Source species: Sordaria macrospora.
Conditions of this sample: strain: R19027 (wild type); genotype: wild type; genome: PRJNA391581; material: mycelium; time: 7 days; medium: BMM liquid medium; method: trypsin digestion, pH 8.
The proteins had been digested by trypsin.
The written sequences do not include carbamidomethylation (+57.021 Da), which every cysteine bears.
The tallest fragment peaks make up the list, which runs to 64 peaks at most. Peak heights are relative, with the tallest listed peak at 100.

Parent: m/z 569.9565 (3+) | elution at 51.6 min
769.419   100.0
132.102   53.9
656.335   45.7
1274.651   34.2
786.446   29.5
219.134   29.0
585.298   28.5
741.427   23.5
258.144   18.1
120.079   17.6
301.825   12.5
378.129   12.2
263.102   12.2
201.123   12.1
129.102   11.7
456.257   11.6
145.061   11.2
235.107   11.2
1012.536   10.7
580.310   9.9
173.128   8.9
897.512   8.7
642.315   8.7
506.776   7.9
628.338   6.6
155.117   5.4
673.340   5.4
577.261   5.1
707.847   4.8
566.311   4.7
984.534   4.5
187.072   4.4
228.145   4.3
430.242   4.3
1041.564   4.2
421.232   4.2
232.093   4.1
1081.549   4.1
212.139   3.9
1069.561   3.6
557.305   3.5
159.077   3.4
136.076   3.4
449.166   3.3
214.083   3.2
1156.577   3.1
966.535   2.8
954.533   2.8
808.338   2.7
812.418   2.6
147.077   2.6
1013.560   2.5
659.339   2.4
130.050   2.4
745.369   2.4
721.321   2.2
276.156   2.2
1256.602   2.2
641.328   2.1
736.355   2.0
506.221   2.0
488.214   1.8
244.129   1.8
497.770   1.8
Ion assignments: [(132.102, "y1 +L"), (219.134, "y2 +S"), (276.156, "y3 +G"), (228.145, "b2 +AR"), (456.257, "b4 +VE"), (585.298, "b5 +E"), (656.335, "b6 +A"), (769.419, "b7 +L"), (897.512, "b8 +K"), (1012.536, "b9 +D"), (506.776, "b9++"), (580.310, "b10++ +F"), (673.340, "b12++ +N(deam)A"), (745.369, "b14++ +SG"), (201.123, "y2-H2O"), (258.144, "y3-H2O"), (497.770, "b9-H2O++"), (707.847, "b13-H2O++"), (736.355, "b14-H2O++"), (557.305, "a5"), (628.338, "a6"), (741.427, "a7"), (145.061, "int SG"), (159.077, "int AS"), (187.072, "int N(deam)A"), (214.083, "int SGS-H2O"), (232.093, "int SGS"), (235.107, "int DF-CO"), (244.129, "int KD"), (263.102, "int DF"), (378.129, "int DFN(deam)"), (449.166, "int DFN(deam)A"), (506.221, "int KDFN(deam)"), (120.079, "Imm-F")]
Best match: ARVEEALKDFN(deam)ASGSL
Chance of being right: 98%
Also possible: nothing close
Modifications: deamidation on N11; Elemental formula: C73H118N20O27; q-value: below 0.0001; Source protein: Fructose-bisphosphate aldolase (SMACR_08213, A0A8S8ZDL3); Protein positions: 347-362